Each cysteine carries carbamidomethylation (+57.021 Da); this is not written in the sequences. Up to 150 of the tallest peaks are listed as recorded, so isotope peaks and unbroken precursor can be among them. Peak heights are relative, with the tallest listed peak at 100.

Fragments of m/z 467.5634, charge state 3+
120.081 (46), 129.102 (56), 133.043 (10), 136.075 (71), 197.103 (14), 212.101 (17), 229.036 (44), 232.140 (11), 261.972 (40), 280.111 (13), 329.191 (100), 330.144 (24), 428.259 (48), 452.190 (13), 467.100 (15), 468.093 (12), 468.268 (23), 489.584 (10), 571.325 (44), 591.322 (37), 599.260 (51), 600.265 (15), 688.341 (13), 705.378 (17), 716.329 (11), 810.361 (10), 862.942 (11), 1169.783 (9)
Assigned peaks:
y3: 329.191
y4: 428.259
y5: 591.322
b3: 452.190
b4: 599.260
b6: 810.361
y6-NH3: 688.341
PN internal: 212.101
immonium F: 120.081
immonium C(cam): 133.043
immonium Y: 136.075
b4 iso1: 600.265
Peptide matches:
* KYCFPNYVGRP [99%]
Theoretical neutral mass: 1399.6707 Da
Residues the ladder does not order: K1-C3, P5-N6, G9-P11

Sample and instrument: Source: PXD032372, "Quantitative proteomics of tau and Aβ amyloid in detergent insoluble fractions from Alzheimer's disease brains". The sample was taken from Homo sapiens. Digestion: Lys-N. MS2 spectra: HCD, acquired on Orbitrap Eclipse.